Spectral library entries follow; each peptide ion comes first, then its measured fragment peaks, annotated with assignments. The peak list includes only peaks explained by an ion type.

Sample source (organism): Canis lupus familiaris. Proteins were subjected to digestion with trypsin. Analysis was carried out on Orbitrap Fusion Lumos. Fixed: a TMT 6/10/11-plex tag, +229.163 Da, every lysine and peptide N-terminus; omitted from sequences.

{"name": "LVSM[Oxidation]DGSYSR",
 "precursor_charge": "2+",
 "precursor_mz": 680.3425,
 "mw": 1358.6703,
 "masses": [648.344, 569.267, 230.169, 727.417, 343.253, 953.432, 315.258, 175.118, 442.322, 854.363, 136.075, 245.123, 529.352, 501.360, 414.327, 871.471, 684.295, 791.417, 784.443],
 "heights": [999, 238, 234, 130, 106, 97, 64, 60, 55, 50, 39, 38, 38, 37, 36, 32, 31, 22, 21],
 "label": ["prec-CH4SO++", "y5", "whole tag", "b5-CH4SO", "b1", "y9-CH4SO", "a1", "y1", "b2", "y8-CH4SO", "immonium Y", "y2-NH3", "b3", "a3", "a2", "b7-CH4SO", "y6", "b5", "b6-CH4SO"]}
Probability correct: 0.99

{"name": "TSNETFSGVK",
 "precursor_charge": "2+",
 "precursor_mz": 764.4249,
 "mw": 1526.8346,
 "masses": [230.170, 376.276, 1152.574, 661.336, 762.385, 633.342, 867.515, 619.399, 532.366, 1053.503, 755.422, 331.218, 766.464, 475.346, 1197.634, 996.481, 909.453, 303.223, 532.292],
 "heights": [999, 460, 235, 201, 198, 192, 177, 163, 152, 148, 146, 135, 130, 121, 114, 110, 105, 104, 86],
 "label": ["whole tag", "y1", "b9", "b4", "b5", "a4", "y6", "y4", "y3", "b8", "prec-H2O++", "b1", "y5", "y2", "y9", "b7", "b6", "a1", "b3"]}
Probability correct: 0.99